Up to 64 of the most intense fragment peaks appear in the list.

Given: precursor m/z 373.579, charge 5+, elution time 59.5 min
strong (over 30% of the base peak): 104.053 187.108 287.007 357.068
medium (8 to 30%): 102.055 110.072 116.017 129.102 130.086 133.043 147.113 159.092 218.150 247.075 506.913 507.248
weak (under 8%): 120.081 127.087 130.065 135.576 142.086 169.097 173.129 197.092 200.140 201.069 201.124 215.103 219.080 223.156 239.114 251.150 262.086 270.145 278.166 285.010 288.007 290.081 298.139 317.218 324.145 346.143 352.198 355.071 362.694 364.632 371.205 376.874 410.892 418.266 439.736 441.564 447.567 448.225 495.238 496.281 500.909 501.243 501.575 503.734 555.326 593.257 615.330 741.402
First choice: MDVC(+57.02)ETHLHWHTVAK, probability 99%
Matched intensity: 44% | Bonds covered: 12 of 14 | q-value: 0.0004 | Neutral mass: 1862.859 Da
Explained peaks:
102.055	imm(E)
104.053	imm(M)
110.072	imm(H)
129.102	y1-H2O
130.086	y1-NH3
133.043	imm(C(cam))
147.113	y1
159.092	imm(W)
200.140	y2-H2O
201.124	y2-NH3
218.150	y2
219.080	a2
247.075	b2
278.166	y5 2+
317.218	y3
346.143	b3
352.198	internal THL
362.694	y6-NH3 2+
371.205	y6 2+
376.874	y9 3+
418.266	y4
439.736	y7 2+
496.281	y8 2+
506.913	y12 3+
507.248	y12 3+ 13C
555.326	y5
615.330	y10 2+
741.402	y6

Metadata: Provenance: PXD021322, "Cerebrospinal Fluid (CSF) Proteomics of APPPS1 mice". Organism of origin: Mus musculus. Sample details: material: cerebrospinal fluid; time: adult. Enzyme: trypsin. Instrument used: Q Exactive. Fragmentation used: HCD.